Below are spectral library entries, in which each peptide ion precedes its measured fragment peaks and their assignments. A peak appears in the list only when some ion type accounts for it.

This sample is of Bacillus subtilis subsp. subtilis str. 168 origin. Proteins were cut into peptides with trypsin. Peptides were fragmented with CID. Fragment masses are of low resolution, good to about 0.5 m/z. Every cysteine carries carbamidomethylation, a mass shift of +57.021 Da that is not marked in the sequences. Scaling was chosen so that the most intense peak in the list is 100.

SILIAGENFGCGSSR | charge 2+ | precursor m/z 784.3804
mz[314.3] = 6 <b3>, mz[406.3] = 4 <y4>, mz[480.3] = 5 <b5-H2O>
mz[498.5] = 4 <b5>, mz[566.3] = 6 <y5>, mz[623.3] = 10 <y6>
mz[628.1] = 9 <y12^2>, mz[684.5] = 24 <b7>, mz[685.3] = 7 <b7 M+1>
mz[770.1] = 100 <y7>, mz[775.7] = 35 <precursor-H2O^2>, mz[884.5] = 10 <y8>
mz[945.7] = 6 <b9>, mz[1013.5] = 6 <y9>, mz[1070.5] = 26 <y10>
mz[1071.6] = 10 <y10 M+1>, mz[1141.7] = 16 <y11>, mz[1142.7] = 9 <y11 M+1>
Certainty: almost certain, 99%

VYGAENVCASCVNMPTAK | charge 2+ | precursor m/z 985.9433
mz[399.3] = 6 <y4-NH3>, mz[416.2] = 29 <y4>, mz[520.4] = 8 <b5>
mz[529.5] = 9 <y5-H2O>, mz[547.5] = 5 <y5>, mz[617.4] = 11 <b6-NH3>
mz[634.4] = 10 <b6>, mz[661.4] = 9 <y6>, mz[716.4] = 8 <b7-NH3>
mz[726.6] = 7 <y13^2>, mz[733.5] = 20 <b7>, mz[760.4] = 10 <y7>
mz[876.5] = 8 <b8-NH3>, mz[920.5] = 16 <y8>, mz[921.5] = 9 <y8 M+1>
mz[947.6] = 5 <b9-NH3>, mz[964.6] = 15 <b9>, mz[1007.6] = 39 <y9>
mz[1078.6] = 29 <y10>, mz[1079.6] = 10 <y10 M+1>, mz[1238.6] = 100 <y11>
mz[1239.5] = 9 <y11 M+1>, mz[1310.7] = 9 <b12>, mz[1337.7] = 17 <y12>
mz[1424.7] = 9 <b13>, mz[1451.7] = 7 <y13>, mz[1538.8] = 8 <b14-NH3>
mz[1555.8] = 35 <b14>, mz[1580.8] = 9 <y14>, mz[1825.0] = 6 <b17>
Certainty: almost certain, 99%